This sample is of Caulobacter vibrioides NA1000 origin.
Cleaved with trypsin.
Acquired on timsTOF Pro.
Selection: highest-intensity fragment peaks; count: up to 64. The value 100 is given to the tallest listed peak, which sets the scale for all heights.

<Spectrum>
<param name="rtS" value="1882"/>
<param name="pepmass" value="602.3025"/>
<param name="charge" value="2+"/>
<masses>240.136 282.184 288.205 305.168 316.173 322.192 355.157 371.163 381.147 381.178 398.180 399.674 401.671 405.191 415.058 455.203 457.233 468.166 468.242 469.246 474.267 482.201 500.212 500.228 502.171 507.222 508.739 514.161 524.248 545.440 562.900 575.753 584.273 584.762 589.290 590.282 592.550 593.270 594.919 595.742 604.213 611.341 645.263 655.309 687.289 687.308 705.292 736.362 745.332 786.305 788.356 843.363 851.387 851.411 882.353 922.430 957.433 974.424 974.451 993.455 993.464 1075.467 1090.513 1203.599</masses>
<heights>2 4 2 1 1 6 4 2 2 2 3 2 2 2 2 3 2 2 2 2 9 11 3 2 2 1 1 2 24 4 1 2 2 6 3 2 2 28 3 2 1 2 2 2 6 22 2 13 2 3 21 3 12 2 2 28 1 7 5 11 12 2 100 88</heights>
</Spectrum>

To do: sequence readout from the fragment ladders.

Precursor neutral mass is 1202.590 Da (m/z 602.3025, charge state 2+).

Here is the y series, read from the C-terminus and starting from water plus a proton (19.018):
y2 288.205: +269.187 = possibly L/I + R
y(n) 474.267: +186.062 = possibly W, or A + D, or E + G
y(n) 589.290: +115.023 = possibly D
y(n) 736.362: +147.072 = F
y(n) 851.387: +115.025 = D
y(n) 922.430: +71.043 = A
y(n) 993.464: +71.034 = A
y(n) 1090.513: +97.049 = P
Going from the last y ion to the whole peptide (MH+): 113.08 = L/I

b series, reading in from the N-terminus, initial value a proton (1.007):
b(n) 282.184: +281.177 = a gap that this step does not resolve
b(n) 468.242: +186.058 = possibly A + D, or E + G

So far the sequence reads LPAADF[gap 115.023][gap 186.062][gap 269.187], with masses in place of the unread parts. L = Leu or Ile.

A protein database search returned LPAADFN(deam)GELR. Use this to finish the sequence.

- N(deam): calculated 115.027, observed 115.023
- GE: calculated 186.064, observed 186.062
- LR: calculated 269.185, observed 269.187
The peptide's calculated mass is 1202.593 Da.

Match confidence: 0.99
Fragment annotation:
  1090.513 y10
  1203.599 p
  922.430 y8
  736.362 y6
  993.464 y9
  851.387 y7
  474.267 y4
  282.184 b3
  589.290 y5
  240.136 internal PAA
  288.205 y2
  457.233 y4-NH3
  468.242 b5